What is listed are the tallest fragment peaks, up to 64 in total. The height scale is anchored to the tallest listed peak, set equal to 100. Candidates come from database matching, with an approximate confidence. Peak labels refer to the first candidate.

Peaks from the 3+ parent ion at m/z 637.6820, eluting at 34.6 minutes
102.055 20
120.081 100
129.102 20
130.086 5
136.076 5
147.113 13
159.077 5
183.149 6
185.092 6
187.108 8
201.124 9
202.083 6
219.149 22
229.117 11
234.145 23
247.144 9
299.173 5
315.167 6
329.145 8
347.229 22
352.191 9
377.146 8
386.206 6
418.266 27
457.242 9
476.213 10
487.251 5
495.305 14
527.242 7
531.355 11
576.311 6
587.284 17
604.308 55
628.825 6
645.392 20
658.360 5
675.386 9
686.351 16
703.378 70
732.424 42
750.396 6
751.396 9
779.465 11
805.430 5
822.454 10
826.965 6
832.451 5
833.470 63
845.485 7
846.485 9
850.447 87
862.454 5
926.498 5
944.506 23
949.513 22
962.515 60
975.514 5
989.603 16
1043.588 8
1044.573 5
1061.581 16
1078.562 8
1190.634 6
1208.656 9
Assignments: 102.055 [imm E], 120.081 [imm F], 129.102 [y(1)-H2O], 130.086 [y(1)-NH3], 147.113 [y(1)], 201.124 [y(4)-NH3 2+], 202.083 [SN internal], 219.149 [FV-CO internal], 229.117 [VE internal], 234.145 [y(2)], 247.144 [FV internal], 299.173 [NLA internal], 315.167 [SNL internal], 329.145 [VDN internal], 347.229 [y(3)], 352.191 [b(6) 2+], 377.146 [DNF internal], 386.206 [SNLA internal], 418.266 [y(4)], 457.242 [b(4)], 476.213 [VDNF internal], 531.355 [y(5)], 576.311 [a(5)], 587.284 [b(5)-NH3], 604.308 [b(5)], 645.392 [y(6)], 675.386 [a(6)], 686.351 [b(6)-NH3], 703.378 [b(6)], 732.424 [y(7)], 822.454 [a(7)], 833.470 [y(8)], 850.447 [b(7)], 944.506 [y(9)-H2O], 949.513 [b(8)], 962.515 [y(9)], 1061.581 [y(10)], 1078.562 [b(9)], 1190.634 [y(11)-H2O], 1208.656 [y(11)]
Assignment: KVDNFVFVETSNLALSK
Estimated confidence: near certain, 99%
Runners-up: nothing close
Chemical formula: C87H139N21O27
Mass error: +4.8 ppm
Bond coverage: 13 of 16
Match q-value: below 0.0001
Measured neutral mass: 1910.024 Da
Order taken from the database: K1-N4

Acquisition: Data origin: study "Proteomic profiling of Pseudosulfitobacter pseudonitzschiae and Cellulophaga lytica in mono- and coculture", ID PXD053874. The study's record names Cellulophaga lytica and Pseudosulfitobacter pseudonitzschiae. Recorded for this sample: material: cells from agar colonies; medium: RMAR agar (1.2% agar). Protease: trypsin. MS2 spectra: HCD, acquired on Orbitrap Exploris 480.